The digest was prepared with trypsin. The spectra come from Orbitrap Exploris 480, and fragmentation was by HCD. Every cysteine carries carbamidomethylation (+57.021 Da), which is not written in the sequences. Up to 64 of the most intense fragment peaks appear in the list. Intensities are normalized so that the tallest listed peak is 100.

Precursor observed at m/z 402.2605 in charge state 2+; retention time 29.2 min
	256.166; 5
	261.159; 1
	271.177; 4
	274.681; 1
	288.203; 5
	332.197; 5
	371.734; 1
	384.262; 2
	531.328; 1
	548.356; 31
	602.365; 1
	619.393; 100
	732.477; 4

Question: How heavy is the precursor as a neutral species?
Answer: Take the m/z, subtract 1.00728, multiply what remains by 2, and you get 802.506 Da.

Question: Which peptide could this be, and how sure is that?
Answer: ALAFLIR (prob. 0.98)

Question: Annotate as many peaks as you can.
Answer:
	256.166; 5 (b3)
	261.159; 1 (int(FL))
	271.177; 4 (y2-NH3)
	274.681; 1 (y4^2+)
	288.203; 5 (y2)
	332.197; 5 (int(LAF))
	371.734; 1 (unassigned)
	384.262; 2 (y3-NH3)
	531.328; 1 (y4-NH3)
	548.356; 31 (y4)
	602.365; 1 (y5-NH3)
	619.393; 100 (y5)
	732.477; 4 (y6)

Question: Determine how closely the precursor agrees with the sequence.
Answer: The error is -0.1 ppm relative to the theoretical m/z of 402.2605.

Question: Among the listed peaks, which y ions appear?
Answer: y2, y4, y5 and y6.